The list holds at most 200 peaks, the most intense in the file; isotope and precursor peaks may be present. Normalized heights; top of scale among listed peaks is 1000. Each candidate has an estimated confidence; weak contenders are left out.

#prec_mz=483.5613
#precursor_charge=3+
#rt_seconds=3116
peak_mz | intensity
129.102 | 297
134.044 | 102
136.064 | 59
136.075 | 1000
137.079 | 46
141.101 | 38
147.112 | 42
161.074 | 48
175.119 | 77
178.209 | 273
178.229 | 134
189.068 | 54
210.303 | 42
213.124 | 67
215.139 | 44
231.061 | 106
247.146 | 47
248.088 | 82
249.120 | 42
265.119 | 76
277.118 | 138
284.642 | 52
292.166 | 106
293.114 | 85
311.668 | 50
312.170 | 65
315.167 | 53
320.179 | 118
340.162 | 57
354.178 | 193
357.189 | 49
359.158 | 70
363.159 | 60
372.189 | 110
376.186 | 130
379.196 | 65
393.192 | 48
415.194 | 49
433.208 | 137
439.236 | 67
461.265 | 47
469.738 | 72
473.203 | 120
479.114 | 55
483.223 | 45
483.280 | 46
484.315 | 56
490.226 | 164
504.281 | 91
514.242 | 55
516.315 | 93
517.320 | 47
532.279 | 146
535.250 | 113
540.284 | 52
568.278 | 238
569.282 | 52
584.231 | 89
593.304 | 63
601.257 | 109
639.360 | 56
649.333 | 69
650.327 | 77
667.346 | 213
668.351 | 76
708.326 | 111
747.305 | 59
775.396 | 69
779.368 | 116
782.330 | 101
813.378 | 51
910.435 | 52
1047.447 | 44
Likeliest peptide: YKFEVYEK[GG]ND
Confidence: firm, 99%
Lower-ranked matches: none close
Modifications: a diglycine remnant of ubiquitin on K8; Chemical formula: C66H93N15O22; Theoretical neutral mass: 1447.6620 Da; Intensity explained: 43%; Protein: Dihydrofolate reductase (DHFR, P00374); Organism: Homo sapiens; Precursor neutral mass: 1447.662 Da
Marked peaks:
- y1, 134.044
- y2, 248.088
- y3, 490.226
- y5, 782.330
- b2, 292.166
- b3, 439.236
- b4, 568.278
- b4^2, 284.642
- b5, 667.346
- y2-NH3, 231.061
- y3-NH3, 473.203
- y4-H2O, 601.257
- b5-H2O, 649.333
- b6-NH3, 813.378
- a4, 540.284
- internal-FEV, 376.186
- internal-KFEV, 504.281
- internal-YEK[GG], 535.250
- imm(Y), 136.075
- imm(Y) 13C, 137.079
- b4 13C, 569.282
- b5 13C, 668.351

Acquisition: Material from Homo sapiens was analysed. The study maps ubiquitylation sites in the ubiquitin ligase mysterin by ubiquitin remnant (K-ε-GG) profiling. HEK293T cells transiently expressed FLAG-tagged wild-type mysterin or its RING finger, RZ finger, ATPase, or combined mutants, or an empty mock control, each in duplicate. Protein cleavage by trypsin. Note that the data were acquired on Orbitrap Fusion Lumos with HCD fragmentation.